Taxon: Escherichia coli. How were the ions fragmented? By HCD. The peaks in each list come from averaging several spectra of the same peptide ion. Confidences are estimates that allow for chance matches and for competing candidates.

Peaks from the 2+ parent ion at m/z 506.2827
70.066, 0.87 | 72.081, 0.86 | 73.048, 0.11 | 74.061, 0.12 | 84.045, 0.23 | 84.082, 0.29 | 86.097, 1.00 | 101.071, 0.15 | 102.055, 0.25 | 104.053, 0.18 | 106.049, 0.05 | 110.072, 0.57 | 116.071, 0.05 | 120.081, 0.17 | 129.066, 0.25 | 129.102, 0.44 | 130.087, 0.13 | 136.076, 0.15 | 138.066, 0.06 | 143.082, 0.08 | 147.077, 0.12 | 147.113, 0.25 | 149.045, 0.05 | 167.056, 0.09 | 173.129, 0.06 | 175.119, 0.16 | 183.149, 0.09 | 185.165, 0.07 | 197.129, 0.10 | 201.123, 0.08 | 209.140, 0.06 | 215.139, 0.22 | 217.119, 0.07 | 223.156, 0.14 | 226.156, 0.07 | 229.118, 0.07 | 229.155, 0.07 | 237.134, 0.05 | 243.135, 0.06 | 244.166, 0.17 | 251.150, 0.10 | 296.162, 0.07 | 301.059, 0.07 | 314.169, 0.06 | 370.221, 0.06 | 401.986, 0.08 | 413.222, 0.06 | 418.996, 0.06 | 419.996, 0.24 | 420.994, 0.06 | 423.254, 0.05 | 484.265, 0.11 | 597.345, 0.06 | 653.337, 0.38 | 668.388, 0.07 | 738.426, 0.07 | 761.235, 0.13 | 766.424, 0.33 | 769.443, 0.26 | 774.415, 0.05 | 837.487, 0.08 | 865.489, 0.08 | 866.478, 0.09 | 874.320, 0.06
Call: EITALAHTR (99%)
Molecular formula: C43H74N14O14 | Calculated monoisotopic mass: 1010.5509 Da | Explained intensity: 30% | Bond coverage: 6 of 8 | Order not fixed by the main ion series: E1-I2, H7-T8
Fragment annotation:
175.119,y1
413.222,y3
484.265,y4
597.345,y5
668.388,y6
769.443,y7
243.135,b2
865.489,y8-NH3
102.055,a1
215.139,a2
74.061,imm. T
84.045,imm. E-H2O
86.097,imm. L/I
110.072,imm. H